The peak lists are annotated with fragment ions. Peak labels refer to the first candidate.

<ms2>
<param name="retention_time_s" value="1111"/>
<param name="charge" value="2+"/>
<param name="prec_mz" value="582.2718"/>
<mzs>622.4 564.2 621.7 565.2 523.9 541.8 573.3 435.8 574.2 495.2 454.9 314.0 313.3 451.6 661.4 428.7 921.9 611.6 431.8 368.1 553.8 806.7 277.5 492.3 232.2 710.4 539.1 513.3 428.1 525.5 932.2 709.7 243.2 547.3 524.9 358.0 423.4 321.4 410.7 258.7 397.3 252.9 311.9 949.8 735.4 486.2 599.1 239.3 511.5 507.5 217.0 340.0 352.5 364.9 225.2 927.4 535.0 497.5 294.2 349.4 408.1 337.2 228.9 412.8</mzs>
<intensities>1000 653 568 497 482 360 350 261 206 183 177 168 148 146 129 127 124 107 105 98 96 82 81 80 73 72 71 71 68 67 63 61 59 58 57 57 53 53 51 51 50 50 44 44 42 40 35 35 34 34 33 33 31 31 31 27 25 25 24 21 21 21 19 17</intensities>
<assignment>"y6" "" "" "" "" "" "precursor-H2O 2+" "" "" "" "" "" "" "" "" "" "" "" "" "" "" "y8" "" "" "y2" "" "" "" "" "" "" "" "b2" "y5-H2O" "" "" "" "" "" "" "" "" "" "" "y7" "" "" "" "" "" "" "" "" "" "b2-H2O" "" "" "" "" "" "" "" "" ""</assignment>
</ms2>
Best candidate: EIDALGGEM[+15.9949]GR
Assignment confidence: 0.98
Precursor error: +0.2 ppm
Explained intensity: 21%
Observed mass: 1162.529 Da

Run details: The sample material stems from Trichococcus patagoniensis. Sample details: strain: DSM 18806T; material: cells; treatment: growth at 30 °C; extract: French press lysate, in-gel tryptic digest; fraction: gel slice a. Digest: trypsin. Fragmentation was carried out by CID, with LTQ Orbitrap as the instrument. Fragment m/z values are accurate only to about 0.5.